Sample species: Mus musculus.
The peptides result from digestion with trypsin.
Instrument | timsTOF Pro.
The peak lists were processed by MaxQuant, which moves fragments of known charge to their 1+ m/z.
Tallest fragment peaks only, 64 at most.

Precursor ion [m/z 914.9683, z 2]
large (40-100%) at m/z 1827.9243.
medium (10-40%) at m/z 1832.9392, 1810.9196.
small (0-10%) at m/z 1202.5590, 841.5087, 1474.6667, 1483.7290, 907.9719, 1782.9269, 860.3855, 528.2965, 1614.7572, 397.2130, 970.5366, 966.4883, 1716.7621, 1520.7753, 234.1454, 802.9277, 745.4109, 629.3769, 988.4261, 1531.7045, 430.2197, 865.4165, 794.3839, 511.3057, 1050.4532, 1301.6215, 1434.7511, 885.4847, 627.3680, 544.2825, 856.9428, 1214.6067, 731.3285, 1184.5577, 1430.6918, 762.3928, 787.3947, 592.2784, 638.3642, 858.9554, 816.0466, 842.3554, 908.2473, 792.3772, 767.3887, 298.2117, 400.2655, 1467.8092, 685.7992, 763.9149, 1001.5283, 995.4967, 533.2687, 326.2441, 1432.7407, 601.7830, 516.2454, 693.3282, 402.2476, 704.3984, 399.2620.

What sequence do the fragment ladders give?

Precursor neutral mass is 1827.922 Da (m/z 914.9683, charge state 2+).

Start at 19.018 (water plus a proton) and follow the y series from the C-terminus:
y2 234.1454: +215.1276 = a gap that fits K + S (order open)
y3 397.2130: +163.0676 = Y
y4 544.2825: +147.0695 = F
y(n) 988.4261: +444.1436 = an unresolved gap
y(n) 1202.5590: +214.1329 = a gap that fits L/I + T (order open)
y(n) 1301.6215: +99.0625 = V
y(n) 1531.7045: +230.0830 = a gap that fits E + T (order open)
Remaining mass between the last y ion and MH+: 297.22 = an unresolved gap

b fragments, read from the N-terminus, starting with one proton (1.007):
b(n) 298.2117: +297.2044 = an unresolved gap
b(n) 399.2620: +101.0503 = T
b(n) 528.2965: +129.0345 = E
b(n) 627.3680: +99.0715 = V
b(n) 841.5087: +214.1407 = a gap that fits L/I + T (order open)
b(n) 970.5366: +129.0279 = E
b(n) 1214.6067: +244.0701 = a gap that fits D + E, or M(+15.99) + P (order open)

Across the two ladders, b 1214.6067 to the complement of y 544.2825: 71.05 = A

Combined: {297.2044}TEV{214.1407}E{244.0701}AFY{215.1276}. These steps give only the mass of each gap.

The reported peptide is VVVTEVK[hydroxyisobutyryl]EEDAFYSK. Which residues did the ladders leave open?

The gap of 297.2044 is VVV, calculated 297.205.
The gap of 214.1407 is K[hydroxyisobutyryl], calculated 214.132.
The gap of 244.0701 is ED, calculated 244.070.
The gap of 215.1276 is SK, calculated 215.127.
Whole peptide: calculated 1827.914 Da, measured 1827.922.

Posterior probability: 90%
Annotated peaks: 234.15 = y2, 397.21 = y3, 544.28 = y4, 988.43 = y8, 1202.56 = y9, 601.78 = y9^2, 1301.62 = y10, 1430.69 = y11, 1531.70 = y12, 865.42 = y14^2, 298.21 = b3, 399.26 = b4, 528.30 = b5, 627.37 = b6, 841.51 = b7, 970.54 = b8, 1214.61 = b10, 1432.74 = b12, 842.36 = y7-NH3, 1184.56 = y9-H2O